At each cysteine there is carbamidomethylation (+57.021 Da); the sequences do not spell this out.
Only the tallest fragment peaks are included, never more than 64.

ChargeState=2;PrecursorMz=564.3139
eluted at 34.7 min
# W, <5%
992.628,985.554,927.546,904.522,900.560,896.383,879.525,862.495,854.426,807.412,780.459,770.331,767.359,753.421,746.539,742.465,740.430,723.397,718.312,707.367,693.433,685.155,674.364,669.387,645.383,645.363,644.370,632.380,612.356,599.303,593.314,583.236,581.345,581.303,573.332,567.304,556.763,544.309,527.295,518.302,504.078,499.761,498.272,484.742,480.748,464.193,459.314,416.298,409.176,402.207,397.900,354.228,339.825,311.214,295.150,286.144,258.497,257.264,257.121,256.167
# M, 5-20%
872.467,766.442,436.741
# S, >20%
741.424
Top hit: AAIMPADGLIR 99%
Elemental formula: C49H86N14O14S; Error: -3.2 ppm; Backbone bonds with an ion: 5 of 10; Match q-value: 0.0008; Protein: Peptidyl-prolyl cis-trans isomerase (CCNA_02889, A0A0H3CBQ0); Species: Caulobacter vibrioides; Measured neutral mass: 1126.613 Da; Residues the ladder does not order: D7-R11
What each peak is: 573.332: y5 | 644.370: y6 | 741.424: y7 | 872.467: y8 | 436.741: y8++ | 985.554: y9 | 256.167: b3

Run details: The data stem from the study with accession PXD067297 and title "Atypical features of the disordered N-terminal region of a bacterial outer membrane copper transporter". The sample originates from Caulobacter vibrioides NA1000. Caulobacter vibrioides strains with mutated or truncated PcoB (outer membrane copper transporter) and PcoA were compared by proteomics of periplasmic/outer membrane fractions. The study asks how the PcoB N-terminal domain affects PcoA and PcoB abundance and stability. Sample conditions: strain: NA1000; medium: PYE. The proteins had been digested by trypsin. Source instrument: timsTOF Pro.